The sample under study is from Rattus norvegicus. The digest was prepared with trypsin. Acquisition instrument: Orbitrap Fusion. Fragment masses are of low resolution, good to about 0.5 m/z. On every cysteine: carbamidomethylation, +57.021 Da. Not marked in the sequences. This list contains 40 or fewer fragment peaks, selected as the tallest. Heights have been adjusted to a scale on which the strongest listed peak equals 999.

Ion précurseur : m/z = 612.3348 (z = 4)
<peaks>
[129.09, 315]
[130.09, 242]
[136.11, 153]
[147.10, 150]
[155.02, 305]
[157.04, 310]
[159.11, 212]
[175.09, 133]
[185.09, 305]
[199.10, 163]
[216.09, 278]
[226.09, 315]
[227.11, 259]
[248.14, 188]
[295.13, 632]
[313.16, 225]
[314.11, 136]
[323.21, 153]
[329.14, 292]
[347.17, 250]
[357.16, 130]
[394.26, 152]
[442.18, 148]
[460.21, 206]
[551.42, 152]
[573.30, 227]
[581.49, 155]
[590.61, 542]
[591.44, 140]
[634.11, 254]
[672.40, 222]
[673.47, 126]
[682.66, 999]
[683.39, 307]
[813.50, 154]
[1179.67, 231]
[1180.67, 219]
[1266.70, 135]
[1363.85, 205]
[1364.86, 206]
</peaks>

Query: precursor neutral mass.
2445.310 Da, which is the difference m/z − 1.00728 multiplied by 4.

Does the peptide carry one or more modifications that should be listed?
No, there is none to report.

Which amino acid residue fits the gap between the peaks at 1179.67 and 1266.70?
gap=87.03; residue=serine (S); residue mass=87.03

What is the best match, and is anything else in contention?
MSQLLVPGASVPSPLRPWGPQTK (confident, 99%)

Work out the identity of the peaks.
  129.09 y1-H2O
  147.10 y1
  159.11 Imm-W
  248.14 y2
  329.14 b3-H2O
  347.17 b3
  442.18 b4-H2O
  460.21 b4
  573.30 b5
  590.61 y10(2+) or b12(2+)
  634.11 y11(2+)
  672.40 b6
  673.47 b6 13C
  682.66 y12(2+)
  813.50 y7
  1179.67 y10
  1266.70 y11
  1363.85 y12
  1364.86 b14

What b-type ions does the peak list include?
b3, b4, b5, b6 and b14.